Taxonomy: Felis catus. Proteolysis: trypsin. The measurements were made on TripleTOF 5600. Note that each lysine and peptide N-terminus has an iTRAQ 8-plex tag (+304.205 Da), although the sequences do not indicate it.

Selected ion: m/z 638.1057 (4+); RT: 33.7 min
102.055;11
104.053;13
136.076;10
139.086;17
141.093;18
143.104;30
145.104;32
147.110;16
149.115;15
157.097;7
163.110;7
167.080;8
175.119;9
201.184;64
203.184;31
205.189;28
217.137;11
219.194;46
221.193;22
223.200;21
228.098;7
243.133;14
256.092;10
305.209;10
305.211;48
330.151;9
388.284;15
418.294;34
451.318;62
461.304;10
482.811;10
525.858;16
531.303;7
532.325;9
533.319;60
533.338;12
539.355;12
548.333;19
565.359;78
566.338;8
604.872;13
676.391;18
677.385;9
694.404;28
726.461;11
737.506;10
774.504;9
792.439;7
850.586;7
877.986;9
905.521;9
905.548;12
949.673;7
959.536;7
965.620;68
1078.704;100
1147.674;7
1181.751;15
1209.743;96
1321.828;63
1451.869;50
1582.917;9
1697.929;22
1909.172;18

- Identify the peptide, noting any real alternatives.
  IDKLMIEMDGTENK - very strong

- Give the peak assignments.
  - E immonium, 102.055
- M immonium, 104.053
- int IE, 243.133
- tag ion, 305.211
- b1, 418.294
- y1, 451.318
- b2, 533.319
- y2-17, 548.333
- y2, 565.359
- y3-18, 676.391
- y3-17, 677.385
- y3, 694.404
- b10^2, 877.986
- b3, 965.620
- b4, 1078.704
- a5, 1181.751
- b5, 1209.743
- b7, 1451.869
- b8, 1582.917
- b9, 1697.929

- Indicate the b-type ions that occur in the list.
  b1, b2, b3, b4, b5, b7, b8, b9 and b10.